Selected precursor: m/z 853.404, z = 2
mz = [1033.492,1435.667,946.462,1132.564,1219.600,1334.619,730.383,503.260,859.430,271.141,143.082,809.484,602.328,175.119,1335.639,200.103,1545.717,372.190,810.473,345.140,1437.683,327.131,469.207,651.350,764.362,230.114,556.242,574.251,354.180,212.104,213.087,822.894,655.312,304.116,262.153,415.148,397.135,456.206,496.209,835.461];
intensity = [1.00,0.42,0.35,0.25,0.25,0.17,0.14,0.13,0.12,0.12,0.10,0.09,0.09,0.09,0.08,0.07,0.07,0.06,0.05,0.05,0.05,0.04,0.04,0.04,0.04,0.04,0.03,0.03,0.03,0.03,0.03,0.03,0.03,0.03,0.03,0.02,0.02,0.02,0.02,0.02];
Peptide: AAQTDSVSSEQVDNVR (confidence 99%)
PTMs: none
Bonds covered: 12 of 15
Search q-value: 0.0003
Order not fixed by the main ion series: D13-V15
Fragment ions: [(1033.492, "y9"), (1435.667, "y13"), (946.462, "y8"), (1132.564, "y10"), (1219.600, "y11"), (1334.619, "y12"), (730.383, "y6"), (503.260, "y4"), (859.430, "y7"), (271.141, "b3"), (143.082, "b2"), (602.328, "y5"), (175.119, "y1"), (200.103, "internal-AQ"), (1545.717, "y14-H2O"), (372.190, "b4"), (345.140, "internal-QTD"), (327.131, "internal-QTD-H2O"), (469.207, "b5-H2O"), (230.114, "internal-QT"), (556.242, "b6-H2O"), (574.251, "b6"), (354.180, "b4-H2O"), (212.104, "internal-QT-H2O"), (655.312, "b7-H2O"), (304.116, "internal-TDS")]

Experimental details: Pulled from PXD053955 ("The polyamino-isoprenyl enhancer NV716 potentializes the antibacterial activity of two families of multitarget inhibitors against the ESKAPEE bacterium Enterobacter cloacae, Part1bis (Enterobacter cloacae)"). The sample was sourced from Enterobacter cloacae. Conditions of this sample: strain: ATCC 23355; material: cell lysate; extract: streptavidin enrichment of click-labelled proteins. The proteins had been digested by trypsin. Acquired on Q Exactive Plus. The peak lists were processed by MaxQuant, which moves fragments of known charge to their 1+ m/z.